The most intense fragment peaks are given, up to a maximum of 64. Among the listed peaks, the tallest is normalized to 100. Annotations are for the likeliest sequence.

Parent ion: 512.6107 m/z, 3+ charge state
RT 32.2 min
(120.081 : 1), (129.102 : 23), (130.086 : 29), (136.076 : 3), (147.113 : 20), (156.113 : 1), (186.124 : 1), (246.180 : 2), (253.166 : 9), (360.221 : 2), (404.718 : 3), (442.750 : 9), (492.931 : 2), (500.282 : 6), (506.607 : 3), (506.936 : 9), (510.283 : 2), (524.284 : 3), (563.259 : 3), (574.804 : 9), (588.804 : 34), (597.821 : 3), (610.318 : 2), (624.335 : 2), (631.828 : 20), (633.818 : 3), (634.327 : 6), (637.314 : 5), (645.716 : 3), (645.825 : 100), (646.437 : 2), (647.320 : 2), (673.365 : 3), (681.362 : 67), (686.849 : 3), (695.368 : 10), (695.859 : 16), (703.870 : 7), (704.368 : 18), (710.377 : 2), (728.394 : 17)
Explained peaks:
147.113,y1
246.180,y2
360.221,y3
404.718,y6^2
633.818,y10^2
500.282,b4
728.394,b6
442.750,b7^2
524.284,b8^2
588.804,b9^2
645.825,b10^2
129.102,y1-H2O
130.086,y1-NH3
253.166,b2-NH3
710.377,b6-H2O
637.314,b10-NH3^2
686.849,b11-NH3^2
506.607,precursor-H2O^3
506.936,precursor-NH3^3
563.259,int. RYEN
136.076,immonium Y
Likeliest peptide: LRETLDRYENVK
Est. probability: 0.99
Chemical formula: C66H110N20O22
Precursor mass error: -0.1 ppm
Cleavages seen: 8 of 11
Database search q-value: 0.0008
From protein: Multifunctional 2-oxoglutarate metabolism enzyme (kgd, P9WIS5)
Protein positions: 1155-1166

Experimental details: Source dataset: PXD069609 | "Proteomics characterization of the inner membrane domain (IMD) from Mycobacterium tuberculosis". Sampled organism(s): Mycobacterium tuberculosis TBR27. Membrane fractions pelleted, SDS-PAGE short run, in-gel trypsin digestion; nanoLC on C18 column, 150 min gradient, Q Exactive DDA, HCD. Recorded for this sample: material: inner membrane domain fraction; medium: Middlebrook 7H9 with OADC. The proteins were cleaved with trypsin. For these measurements the instrument was Q Exactive.